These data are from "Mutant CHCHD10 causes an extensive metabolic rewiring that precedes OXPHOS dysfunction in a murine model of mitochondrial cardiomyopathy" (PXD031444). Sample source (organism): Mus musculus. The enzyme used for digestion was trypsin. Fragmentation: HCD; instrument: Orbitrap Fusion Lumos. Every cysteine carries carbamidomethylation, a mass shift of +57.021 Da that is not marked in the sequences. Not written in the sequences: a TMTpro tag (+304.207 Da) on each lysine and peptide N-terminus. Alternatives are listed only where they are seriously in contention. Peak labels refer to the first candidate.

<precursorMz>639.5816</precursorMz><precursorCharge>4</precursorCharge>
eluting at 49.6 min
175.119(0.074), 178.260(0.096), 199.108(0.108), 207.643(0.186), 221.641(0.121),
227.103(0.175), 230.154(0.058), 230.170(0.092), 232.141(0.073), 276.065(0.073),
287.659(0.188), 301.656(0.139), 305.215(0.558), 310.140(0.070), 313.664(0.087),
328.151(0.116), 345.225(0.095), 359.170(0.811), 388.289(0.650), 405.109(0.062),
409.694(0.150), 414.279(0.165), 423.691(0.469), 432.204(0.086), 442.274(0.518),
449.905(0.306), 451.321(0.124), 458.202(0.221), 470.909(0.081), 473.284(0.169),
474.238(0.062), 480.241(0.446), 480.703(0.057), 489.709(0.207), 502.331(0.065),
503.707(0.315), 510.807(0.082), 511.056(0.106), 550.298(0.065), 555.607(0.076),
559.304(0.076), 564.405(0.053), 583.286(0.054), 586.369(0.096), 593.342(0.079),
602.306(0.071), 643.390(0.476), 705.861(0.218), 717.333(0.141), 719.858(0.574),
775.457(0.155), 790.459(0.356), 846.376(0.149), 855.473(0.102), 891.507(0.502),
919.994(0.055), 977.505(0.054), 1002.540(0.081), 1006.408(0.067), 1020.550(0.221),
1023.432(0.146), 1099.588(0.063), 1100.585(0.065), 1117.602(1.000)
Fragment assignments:
175.119 y1
199.108 int(PE-CO)
221.641 b1++
227.103 int(PE)
232.141 y2
276.065 int(CD)
301.656 b2++
305.215 cleaved tag
310.140 int(PET-H2O)
328.151 int(PET)
345.225 y3
359.170 b3++
405.109 int(CDE)
414.279 a1
423.691 b4++
442.274 b1
473.284 y4
480.241 b6+++
503.707 b5++
550.298 y10-H2O++
555.607 b8+++
559.304 y10++
586.369 y5
593.342 int(CK)
602.306 b2
643.390 y6
717.333 b3
719.858 b6++
775.457 y11++
790.459 y7
846.376 b4
855.473 y12++
891.507 y8
919.994 y13++
977.505 y14++
1002.540 y9-H2O
1006.408 b5
1020.550 y9
1099.588 y10-H2O
1100.585 y10-NH3
1117.602 y10
Suggested sequence: HCDECKPETFGLQLGR (99%)
PTMs: only the fixed ones
Calculated monoisotopic mass: 2554.2918 Da
Share of listed intensity explained: 73%
Bonds covered: 15 of 15
Organism: Mus musculus
Neutral mass: 2554.297 Da
Order not fixed by the main ion series: none